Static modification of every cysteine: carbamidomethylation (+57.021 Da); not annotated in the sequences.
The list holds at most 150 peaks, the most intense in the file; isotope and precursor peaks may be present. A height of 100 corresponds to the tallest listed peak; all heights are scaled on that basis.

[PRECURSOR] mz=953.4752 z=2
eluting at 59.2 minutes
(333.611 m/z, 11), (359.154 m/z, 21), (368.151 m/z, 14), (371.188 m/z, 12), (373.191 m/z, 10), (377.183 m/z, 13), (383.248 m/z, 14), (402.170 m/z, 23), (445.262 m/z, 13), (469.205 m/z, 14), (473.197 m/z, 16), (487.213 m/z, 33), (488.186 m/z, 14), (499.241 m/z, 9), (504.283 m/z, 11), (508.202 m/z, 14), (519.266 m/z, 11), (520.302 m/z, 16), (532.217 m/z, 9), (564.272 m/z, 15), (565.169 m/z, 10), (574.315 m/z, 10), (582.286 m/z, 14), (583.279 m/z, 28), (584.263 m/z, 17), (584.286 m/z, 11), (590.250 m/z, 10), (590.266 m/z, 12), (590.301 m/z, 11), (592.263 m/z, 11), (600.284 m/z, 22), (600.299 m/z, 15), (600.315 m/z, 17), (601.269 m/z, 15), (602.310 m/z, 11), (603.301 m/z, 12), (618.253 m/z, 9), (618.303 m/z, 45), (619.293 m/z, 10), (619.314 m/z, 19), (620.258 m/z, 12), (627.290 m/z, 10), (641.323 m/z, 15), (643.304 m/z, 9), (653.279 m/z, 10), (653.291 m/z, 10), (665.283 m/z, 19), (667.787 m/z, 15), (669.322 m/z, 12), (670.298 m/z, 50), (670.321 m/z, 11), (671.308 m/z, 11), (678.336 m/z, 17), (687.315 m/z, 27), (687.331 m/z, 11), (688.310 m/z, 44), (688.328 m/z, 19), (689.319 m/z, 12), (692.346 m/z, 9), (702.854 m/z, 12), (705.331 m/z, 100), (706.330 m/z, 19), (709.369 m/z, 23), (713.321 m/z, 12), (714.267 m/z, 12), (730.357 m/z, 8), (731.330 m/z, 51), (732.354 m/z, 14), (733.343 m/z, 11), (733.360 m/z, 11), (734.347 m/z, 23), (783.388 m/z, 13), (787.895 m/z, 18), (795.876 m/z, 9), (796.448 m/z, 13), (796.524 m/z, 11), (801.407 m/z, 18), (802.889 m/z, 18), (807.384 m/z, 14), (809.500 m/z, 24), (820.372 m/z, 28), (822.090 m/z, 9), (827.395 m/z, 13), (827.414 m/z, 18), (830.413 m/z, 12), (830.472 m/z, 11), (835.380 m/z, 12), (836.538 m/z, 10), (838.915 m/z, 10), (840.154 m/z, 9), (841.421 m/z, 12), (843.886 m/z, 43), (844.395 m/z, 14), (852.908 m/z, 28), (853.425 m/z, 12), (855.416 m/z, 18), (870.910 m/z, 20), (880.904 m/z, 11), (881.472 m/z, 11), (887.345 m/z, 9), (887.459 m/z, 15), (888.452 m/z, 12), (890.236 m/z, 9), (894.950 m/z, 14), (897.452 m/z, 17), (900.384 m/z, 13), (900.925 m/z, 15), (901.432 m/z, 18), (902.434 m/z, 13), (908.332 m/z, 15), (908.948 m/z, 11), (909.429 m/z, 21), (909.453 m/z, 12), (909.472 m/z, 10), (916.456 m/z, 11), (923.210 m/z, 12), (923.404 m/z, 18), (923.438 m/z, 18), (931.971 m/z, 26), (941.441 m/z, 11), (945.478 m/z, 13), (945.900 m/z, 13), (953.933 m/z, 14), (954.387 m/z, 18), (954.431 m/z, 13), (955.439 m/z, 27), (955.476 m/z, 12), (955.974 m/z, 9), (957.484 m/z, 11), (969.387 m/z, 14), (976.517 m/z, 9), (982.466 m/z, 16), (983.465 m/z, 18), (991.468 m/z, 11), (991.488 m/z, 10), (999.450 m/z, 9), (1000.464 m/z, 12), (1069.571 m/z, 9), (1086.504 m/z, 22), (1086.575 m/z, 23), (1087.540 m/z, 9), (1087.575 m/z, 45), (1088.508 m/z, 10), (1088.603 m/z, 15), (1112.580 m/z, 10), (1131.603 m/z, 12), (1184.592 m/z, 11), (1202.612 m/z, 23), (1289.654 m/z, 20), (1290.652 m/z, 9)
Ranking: {"TTNSTLSPLK[Carbamyl]SCQLELA": 0.40, "something unlisted": 0.60}
Neutral mass: 1904.936 Da
Marked peaks:
ion	m/z
y4	445.26
b5-H2O	487.21
b5-NH3	488.19
b6-H2O	600.30
b6-NH3	601.27
b6	618.30
b7-H2O	687.33
b7-NH3	688.31
b7-NH3 13C	689.32
b7	705.33
b7 13C	706.33
y6	733.34
b14 2+	787.90
y7	820.37
b15-NH3 2+	843.89
b15-NH3 2+ 13C	844.40
b9-H2O	897.45
b16 2+	908.95
b16 2+ 13C	909.45
y8	991.47
b10	1086.58
y9-NH3	1087.54
y10-NH3	1184.59

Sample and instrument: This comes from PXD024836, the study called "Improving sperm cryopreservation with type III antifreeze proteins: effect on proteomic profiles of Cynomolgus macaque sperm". Recorded for this sample: organism: Macaca fascicularis; material: sperm. The proteins had been digested by trypsin. Measured on timsTOF Pro.